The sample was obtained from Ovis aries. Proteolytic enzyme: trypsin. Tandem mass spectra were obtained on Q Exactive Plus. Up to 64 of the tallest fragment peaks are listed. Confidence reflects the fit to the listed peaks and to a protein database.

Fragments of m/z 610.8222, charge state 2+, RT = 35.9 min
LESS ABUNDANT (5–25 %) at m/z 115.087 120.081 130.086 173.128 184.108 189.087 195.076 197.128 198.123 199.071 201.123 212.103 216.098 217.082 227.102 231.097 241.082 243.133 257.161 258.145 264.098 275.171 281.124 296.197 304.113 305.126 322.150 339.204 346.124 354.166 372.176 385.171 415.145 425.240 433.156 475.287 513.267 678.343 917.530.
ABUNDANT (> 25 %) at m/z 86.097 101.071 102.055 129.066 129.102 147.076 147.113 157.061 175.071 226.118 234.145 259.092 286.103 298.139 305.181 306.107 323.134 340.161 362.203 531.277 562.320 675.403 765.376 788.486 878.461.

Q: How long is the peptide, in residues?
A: 11 residues.

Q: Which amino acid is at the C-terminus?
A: Lysine, symbol K.

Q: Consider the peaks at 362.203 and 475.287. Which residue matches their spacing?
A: Taking the difference yields 113.084, in agreement with leucine or isoleucine (L/I), residue mass 113.084.

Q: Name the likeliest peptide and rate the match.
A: SSEELLSISQK (very high)

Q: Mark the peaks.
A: 147.113: y(1) | 275.171: y(2) | 362.203: y(3) | 475.287: y(4) | 562.320: y(5) | 675.403: y(6) | 788.486: y(7) | 917.530: y(8) | 175.071: b(2) | 304.113: b(3) | 433.156: b(4) | 129.102: y(1)-18 | 130.086: y(1)-17 | 257.161: y(2)-18 | 258.145: y(2)-17 | 157.061: b(2)-18 | 286.103: b(3)-18 | 415.145: b(4)-18 | 147.076: a(2) | 346.124: internal-SEE | 354.166: internal-EEL-18 | 372.176: internal-EEL | 86.097: imm L/I | 101.071: imm Q | 102.055: imm E

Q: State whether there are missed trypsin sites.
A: Missed sites: 0.

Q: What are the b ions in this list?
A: b2, b3 and b4.